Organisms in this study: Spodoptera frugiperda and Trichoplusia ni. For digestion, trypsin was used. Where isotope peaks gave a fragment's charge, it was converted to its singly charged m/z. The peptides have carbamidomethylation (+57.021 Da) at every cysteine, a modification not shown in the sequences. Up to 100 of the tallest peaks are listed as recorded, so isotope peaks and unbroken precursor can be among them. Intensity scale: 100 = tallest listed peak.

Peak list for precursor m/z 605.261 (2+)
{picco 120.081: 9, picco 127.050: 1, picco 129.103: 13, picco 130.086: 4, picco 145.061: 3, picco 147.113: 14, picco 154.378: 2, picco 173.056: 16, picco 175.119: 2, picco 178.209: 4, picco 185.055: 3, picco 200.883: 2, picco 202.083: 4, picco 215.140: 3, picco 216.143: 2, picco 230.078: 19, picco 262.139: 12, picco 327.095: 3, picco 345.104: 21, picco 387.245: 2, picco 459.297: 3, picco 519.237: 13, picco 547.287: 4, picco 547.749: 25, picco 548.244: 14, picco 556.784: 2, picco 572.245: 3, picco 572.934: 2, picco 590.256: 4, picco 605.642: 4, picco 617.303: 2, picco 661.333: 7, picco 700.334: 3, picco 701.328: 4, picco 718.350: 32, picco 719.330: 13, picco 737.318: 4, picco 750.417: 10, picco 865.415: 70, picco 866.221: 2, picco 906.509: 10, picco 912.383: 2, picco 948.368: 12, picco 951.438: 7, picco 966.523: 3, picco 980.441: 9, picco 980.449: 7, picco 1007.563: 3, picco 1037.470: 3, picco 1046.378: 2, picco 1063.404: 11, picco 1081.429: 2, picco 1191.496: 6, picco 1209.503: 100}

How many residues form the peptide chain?
Number of residues: 11.

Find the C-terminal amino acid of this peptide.
Residue: lysine (K).

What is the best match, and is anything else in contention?
DGGDFGNREDK
Match probability: 0.99

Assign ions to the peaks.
{"865.415": "y(7)", "718.350": "y(6)", "547.749": "y(10)++", "345.104": "b(4)", "230.078": "b(3)", "173.056": "b(2)", "147.113": "y(1)", "129.103": "y(1)-H2O", "519.237": "y(9)++", "948.368": "b(9)", "262.139": "y(2)", "1063.404": "b(10)", "980.441": "y(8)", "120.081": "F immonium", "661.333": "y(5)", "547.287": "y(4)", "202.083": "a(3)", "130.086": "y(1)-NH3", "701.328": "y(6)-NH3", "700.334": "y(6)-H2O", "1037.470": "y(9)", "327.095": "b(4)-H2O", "145.061": "a(2)", "1046.378": "b(10)-NH3"}